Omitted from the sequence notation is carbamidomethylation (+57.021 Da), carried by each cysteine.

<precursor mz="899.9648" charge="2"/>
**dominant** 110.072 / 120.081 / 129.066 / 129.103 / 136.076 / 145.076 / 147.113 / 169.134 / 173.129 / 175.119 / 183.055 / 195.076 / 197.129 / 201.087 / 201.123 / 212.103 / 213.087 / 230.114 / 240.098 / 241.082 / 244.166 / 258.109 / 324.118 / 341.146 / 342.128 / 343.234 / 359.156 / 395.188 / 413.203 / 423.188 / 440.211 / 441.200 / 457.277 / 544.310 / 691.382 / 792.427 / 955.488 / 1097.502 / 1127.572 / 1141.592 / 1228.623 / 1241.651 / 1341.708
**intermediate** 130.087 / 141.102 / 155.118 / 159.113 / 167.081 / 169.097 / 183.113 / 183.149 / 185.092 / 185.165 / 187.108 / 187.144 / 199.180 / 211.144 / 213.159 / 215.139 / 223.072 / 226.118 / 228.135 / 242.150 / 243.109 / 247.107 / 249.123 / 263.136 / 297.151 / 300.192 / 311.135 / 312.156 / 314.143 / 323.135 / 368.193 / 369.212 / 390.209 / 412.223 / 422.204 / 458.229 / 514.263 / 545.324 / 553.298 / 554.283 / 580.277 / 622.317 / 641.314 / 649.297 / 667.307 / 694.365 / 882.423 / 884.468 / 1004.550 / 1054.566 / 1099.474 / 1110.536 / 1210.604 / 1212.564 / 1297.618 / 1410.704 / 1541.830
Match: QETVISSVYTFSNPVK - high, 99%
Modified residues: none
Elemental formula: C81H127N19O27
Calculated monoisotopic mass: 1797.9149 Da
Precursor error: +0.1 ppm
Intensity explained: 60%
Bond coverage: 13 of 15
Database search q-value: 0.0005
Taxon: Spodoptera frugiperda
Fragment ions: y11 at 1228.62; b2 at 258.11; y3 at 343.23; b3-H2O at 341.15; y8 at 955.49; y12 at 1341.71; b2-H2O at 240.10; b3-NH3 at 342.13; b3 at 359.16; b4-NH3 at 441.20; imm(Y) at 136.08; y1 at 147.11; y10 at 1141.59; a2 at 230.11; b4-H2O at 440.21; y7 at 792.43; int TV-CO at 173.13; y1-H2O at 129.10; imm(F) at 120.08; int NP at 212.10; int TV at 201.12; y5 at 544.31; b2-NH3 at 241.08; y6 at 691.38; y4 at 457.28; int PV at 197.13; int PV-CO at 169.13; y14 at 1541.83; int SV at 187.11; y1-NH3 at 130.09; int VIS at 300.19; int VI-CO at 185.17; y9 at 1054.57; b4 at 458.23; b5-NH3 at 554.28; b5-H2O at 553.30; y11-H2O at 1210.60; int TV-H2O at 183.11; b6-NH3 at 641.31; int SV-H2O at 169.10; int SV-CO at 159.11; int VI at 213.16; int TF at 249.12

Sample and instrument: Organisms in this study: Spodoptera frugiperda and Trichoplusia ni. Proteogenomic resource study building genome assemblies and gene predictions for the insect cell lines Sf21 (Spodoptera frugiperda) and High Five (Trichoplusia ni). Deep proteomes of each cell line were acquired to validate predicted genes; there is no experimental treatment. The proteins had been digested by trypsin. These are deconvoluted peaks, so an ion of higher charge, the precursor included, can appear at its 1+ m/z.